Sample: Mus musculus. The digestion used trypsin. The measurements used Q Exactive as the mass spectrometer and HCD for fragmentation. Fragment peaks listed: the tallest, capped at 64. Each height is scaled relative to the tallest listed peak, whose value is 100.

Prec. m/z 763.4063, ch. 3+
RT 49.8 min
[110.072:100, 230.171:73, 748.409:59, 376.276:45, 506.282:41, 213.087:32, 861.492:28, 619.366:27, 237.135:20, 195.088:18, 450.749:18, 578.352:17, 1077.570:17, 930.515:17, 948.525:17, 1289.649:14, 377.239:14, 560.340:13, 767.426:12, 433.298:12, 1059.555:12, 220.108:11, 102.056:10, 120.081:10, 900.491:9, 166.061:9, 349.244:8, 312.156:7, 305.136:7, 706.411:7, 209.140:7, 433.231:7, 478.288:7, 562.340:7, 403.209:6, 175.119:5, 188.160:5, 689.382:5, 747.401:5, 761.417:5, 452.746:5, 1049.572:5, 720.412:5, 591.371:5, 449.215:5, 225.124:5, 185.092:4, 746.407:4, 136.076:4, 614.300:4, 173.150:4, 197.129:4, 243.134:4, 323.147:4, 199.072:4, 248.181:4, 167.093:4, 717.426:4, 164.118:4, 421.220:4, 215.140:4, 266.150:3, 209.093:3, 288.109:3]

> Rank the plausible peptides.
(+229.16)-FEIELSEPDVHGQW(+15.99)K(+229.16)
Confidence: fairly confident, 90%

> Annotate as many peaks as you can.
376.276  y1
578.352  y2
706.411  y3
900.491  y5
450.749  y5(2+)
377.239  b1
506.282  b2
619.366  b3
748.409  b4
861.492  b5
948.525  b6
1077.570  b7
1289.649  b9
560.340  y2-H2O
689.382  y3-NH3
746.407  y4-NH3
930.515  b6-H2O
1059.555  b7-H2O
349.244  a1
478.288  a2
591.371  a3
720.412  a4
1049.572  a7
167.093  int. HG-CO
185.092  int. PD-CO
195.088  int. HG
209.140  int. VH-CO
213.087  int. PD
215.140  int. EI-CO
225.124  int. EI-H2O
237.135  int. VH
243.134  int. EI
312.156  int. PDV
323.147  int. HGQ
449.215  int. PDVH
102.056  immonium E
110.072  immonium H
120.081  immonium F
230.171  whole tag

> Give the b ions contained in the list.
b1, b2, b3, b4, b5, b6, b7 and b9.

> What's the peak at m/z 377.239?
The signal at m/z 377.239 is annotated b1: the first residue (F), charge 1+.

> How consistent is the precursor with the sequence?
theoretical_mz=763.4036; error=+3.5 ppm.